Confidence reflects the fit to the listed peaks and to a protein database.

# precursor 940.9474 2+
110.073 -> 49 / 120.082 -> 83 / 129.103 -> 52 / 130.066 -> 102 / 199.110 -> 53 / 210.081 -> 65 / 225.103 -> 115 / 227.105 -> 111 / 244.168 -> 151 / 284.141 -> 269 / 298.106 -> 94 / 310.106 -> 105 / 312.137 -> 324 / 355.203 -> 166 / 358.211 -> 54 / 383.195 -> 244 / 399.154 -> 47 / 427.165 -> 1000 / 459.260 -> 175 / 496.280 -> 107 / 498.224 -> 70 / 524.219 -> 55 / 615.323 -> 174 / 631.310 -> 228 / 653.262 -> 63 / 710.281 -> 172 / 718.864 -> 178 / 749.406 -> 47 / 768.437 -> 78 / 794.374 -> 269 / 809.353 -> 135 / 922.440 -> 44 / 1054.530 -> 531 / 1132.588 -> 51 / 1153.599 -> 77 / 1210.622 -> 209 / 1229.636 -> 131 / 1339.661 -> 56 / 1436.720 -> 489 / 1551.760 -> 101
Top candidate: (+42.01)-TWDPEGVIFYGDTNPK, probability 0.99
Elemental formula: C87H121N19O28
Monoisotopic mass: 1879.8628 Da
Error: +9.2 ppm
Protein's organism: Homo sapiens
Precursor neutral mass: 1879.880 Da
Annotated peaks: 427.165 -> b(3)-H2O | 1054.530 -> y(9) | 1436.720 -> y(13) | 312.137 -> b(2)-H2O | 794.374 -> y(7) | 383.195 -> PEGV internal | 631.310 -> y(6) | 1210.622 -> y(11) | 718.864 -> y(13)++ | 459.260 -> y(4) | 710.281 -> b(6)-H2O | 244.168 -> y(2) | 809.353 -> b(7)-H2O | 227.105 -> PE internal | 496.280 -> PEGVI internal | 1551.760 -> y(14) | 120.082 -> Imm-F | 1153.599 -> y(10) | 653.262 -> b(5)-H2O | 1339.661 -> y(12) | 524.219 -> b(4)-H2O | 358.211 -> y(3) | 199.110 -> PE-CO internal | 129.103 -> y(1)-H2O | 399.154 -> DPEG internal | 922.440 -> b(8)-H2O

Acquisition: Derived from Homo sapiens. Digestion protease: trypsin. Which fragmentation method? HCD.